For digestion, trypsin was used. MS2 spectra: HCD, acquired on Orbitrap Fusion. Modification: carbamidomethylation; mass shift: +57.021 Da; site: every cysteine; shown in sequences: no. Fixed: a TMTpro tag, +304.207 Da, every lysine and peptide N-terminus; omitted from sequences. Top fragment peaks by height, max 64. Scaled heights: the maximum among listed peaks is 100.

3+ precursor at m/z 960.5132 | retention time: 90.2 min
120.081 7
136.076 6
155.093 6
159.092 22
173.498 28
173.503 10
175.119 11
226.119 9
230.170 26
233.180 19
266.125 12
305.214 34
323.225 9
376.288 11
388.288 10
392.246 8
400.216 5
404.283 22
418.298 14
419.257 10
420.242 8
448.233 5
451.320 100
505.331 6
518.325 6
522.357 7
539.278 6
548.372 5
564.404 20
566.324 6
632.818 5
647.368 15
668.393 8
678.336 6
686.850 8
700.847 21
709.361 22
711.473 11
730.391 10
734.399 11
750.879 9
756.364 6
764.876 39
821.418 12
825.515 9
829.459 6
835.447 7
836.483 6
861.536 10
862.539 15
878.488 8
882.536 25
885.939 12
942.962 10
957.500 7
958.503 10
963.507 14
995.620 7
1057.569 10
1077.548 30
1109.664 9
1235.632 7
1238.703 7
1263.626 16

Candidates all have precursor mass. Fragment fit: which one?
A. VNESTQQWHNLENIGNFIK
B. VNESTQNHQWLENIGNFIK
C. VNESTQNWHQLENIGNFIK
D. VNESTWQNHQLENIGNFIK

Choose C, VNESTQNWHQLENIGNFIK. The matched b and y ions number 18 for A, 19 for B, 21 for C and 19 for D.

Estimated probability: 0.99
Ion assignments: 451.320 (y1), 564.404 (y2), 711.473 (y3), 825.515 (y4), 882.536 (y5), 995.620 (y6), 1109.664 (y7), 1238.703 (y8), 404.283 (b1), 518.325 (b2), 647.368 (b3), 734.399 (b4), 835.447 (b5), 963.507 (b6), 1077.548 (b7), 1263.626 (b8), 700.847 (b9^2+), 764.876 (b10^2+), 821.418 (b11^2+), 885.939 (b12^2+), 942.962 (b13^2+), 756.364 (b10-17^2+), 376.288 (a1), 1235.632 (a8), 266.125 (int HQ), 120.081 (imm(F)), 159.092 (imm(W)), 305.214 (tag ion)